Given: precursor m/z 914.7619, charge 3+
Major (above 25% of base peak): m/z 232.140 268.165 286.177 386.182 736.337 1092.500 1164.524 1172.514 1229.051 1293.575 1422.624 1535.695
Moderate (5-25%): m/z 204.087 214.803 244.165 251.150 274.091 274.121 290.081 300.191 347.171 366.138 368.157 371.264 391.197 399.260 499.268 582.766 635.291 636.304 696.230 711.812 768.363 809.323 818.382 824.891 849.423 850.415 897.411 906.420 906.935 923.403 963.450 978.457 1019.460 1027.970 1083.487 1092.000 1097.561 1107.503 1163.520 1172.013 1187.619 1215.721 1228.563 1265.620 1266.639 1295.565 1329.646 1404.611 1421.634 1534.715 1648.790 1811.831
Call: VSVLC(cam)QENYLIQ(deam)EGEEITC(cam)KDGR at M+1
Posterior probability: 60%
Also possible: VSVLC(cam)Q(deam)ENYLIQ(deam)EGEEITC(cam)KDGR [30%]
Deamidation and a 13C precursor both add about 1 Da.
Protein match: Complement factor H (CFH, P08603); Location: 835-857; Neutral mass: 2741.264 Da (M+1 peak)
Explained peaks (top candidate): b3-H2O = 268.165, y19^2 M+1 = 1172.514, y12 = 1422.624, y10 = 1164.524, y2 = 232.140, y13 = 1535.695, y18^2 M+1 = 1092.500, y6 = 736.337, b3 = 286.177, y11 = 1293.575, y7 = 849.423, y14^2 = 824.891, y17^2 = 1027.970, y8 = 978.457, y15^2 = 906.420, y16^2 = 963.450, y14 = 1648.790, y13^2 = 768.363, y19^2 = 1172.013, y5 = 635.291, b4 = 399.260, y12-H2O = 1404.611, y19-NH3^2 = 1163.520, y17-NH3^2 = 1019.460, y15-H2O^2 = 897.411, y18-NH3^2 = 1083.487, y12^2 = 711.812, internal LC(cam) = 274.121, y20^2 = 1228.563, y18^2 = 1092.000, y9 = 1107.503, internal NYL = 391.197, internal SVL = 300.191, y3 = 347.171, a4 = 371.264, y10^2 = 582.766, y15 = 1811.831

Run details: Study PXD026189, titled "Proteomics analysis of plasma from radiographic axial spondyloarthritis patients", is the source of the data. Material from Homo sapiens was analysed. enzyme=trypsin. The instrument used was Q Exactive HF.